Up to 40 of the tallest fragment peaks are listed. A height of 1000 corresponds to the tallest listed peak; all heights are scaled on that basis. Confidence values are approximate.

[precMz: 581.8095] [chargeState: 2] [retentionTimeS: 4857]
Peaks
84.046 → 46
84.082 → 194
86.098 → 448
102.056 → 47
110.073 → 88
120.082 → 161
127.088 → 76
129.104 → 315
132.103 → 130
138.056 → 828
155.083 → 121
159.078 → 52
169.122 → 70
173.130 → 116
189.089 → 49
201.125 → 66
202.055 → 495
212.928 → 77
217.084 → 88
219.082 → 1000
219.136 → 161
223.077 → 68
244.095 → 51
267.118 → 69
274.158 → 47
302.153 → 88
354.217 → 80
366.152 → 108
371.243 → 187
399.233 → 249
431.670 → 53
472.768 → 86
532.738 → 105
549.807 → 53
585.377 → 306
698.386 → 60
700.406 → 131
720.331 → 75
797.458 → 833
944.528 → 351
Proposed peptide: AM[Oxidation]FPDTIPRV
Probability correct: 0.90
Competing matches: nothing close
Modifications: oxidation on M2; Elemental formula: C52H83N13O15S; Calculated mass: 1161.5852 Da; Cleavages seen: 5 of 9; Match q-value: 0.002; From protein: Ephrin type-A receptor 6 (EPHA6, Q9UF33); Species: Homo sapiens; Neutral mass: 1161.604 Da
Annotation: immonium L/I at 86.098; immonium F at 120.082; b2-CH4SO at 155.083; int DT-CO at 189.089; int DT at 217.084; b2 at 219.082; b3-CH4SO at 302.153; y3-NH3 at 354.217; b3 at 366.152; y3 at 371.243; y7++ at 399.233; y8++ at 472.768; precursor-CH4SO++ at 549.807; y5 at 585.377; y6 at 700.406; y7 at 797.458; y8 at 944.528

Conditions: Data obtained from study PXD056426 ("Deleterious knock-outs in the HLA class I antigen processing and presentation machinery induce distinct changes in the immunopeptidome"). The sample was prepared from Homo sapiens. Undigested sample; no protease applied. The spectra come from Q Exactive HF, and fragmentation was by HCD.